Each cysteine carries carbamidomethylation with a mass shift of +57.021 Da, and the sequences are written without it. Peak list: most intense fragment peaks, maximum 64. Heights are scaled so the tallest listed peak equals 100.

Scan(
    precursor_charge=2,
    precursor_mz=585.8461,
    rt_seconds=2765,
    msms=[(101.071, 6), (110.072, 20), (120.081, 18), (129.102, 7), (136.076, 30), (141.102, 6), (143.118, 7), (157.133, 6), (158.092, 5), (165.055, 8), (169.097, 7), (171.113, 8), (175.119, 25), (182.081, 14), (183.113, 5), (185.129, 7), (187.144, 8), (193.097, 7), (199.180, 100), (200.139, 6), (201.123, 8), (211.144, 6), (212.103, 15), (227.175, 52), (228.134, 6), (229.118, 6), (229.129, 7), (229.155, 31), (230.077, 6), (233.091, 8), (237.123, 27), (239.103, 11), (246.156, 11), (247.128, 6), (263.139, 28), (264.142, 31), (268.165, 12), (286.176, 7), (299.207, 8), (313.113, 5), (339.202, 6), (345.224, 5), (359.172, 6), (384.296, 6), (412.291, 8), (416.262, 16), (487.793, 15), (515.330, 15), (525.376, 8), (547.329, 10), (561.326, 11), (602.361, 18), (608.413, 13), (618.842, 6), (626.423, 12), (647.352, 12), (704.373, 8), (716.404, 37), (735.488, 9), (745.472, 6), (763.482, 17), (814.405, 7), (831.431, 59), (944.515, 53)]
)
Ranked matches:
1. LLIDNSVAVAR	0.99
PTMs: none; Formula: C51H91N15O16; Matched intensity: 47%; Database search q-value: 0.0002
Peak annotations: int(VA-CO) at 143.118; y1-NH3 at 158.092; int(VA) at 171.113; y1 at 175.119; a2 at 199.180; int(ID-CO) at 201.123; b2 at 227.175; int(ID) at 229.118; y2-NH3 at 229.129; int(DN) at 230.077; y2 at 246.156; y3 at 345.224; y4 at 416.262; y5 at 515.330; y6 at 602.361; y7 at 716.404; y8-NH3 at 814.405; y8 at 831.431; y9 at 944.515

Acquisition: Species: Synechococcus elongatus PCC 7942 = FACHB-805. The study examines how thylakoid membranes and photosynthetic complexes are formed in the cyanobacterium Synechococcus elongatus PCC 7942. Thylakoid biogenesis was modulated by light: cultures were grown 14 days under growth light or high light, then the high-light culture was moved to low light for 5 days. Thylakoid membrane proteomes were compared across these stages by label-free quantification. The enzyme used for digestion was trypsin. Instrument: Q Exactive.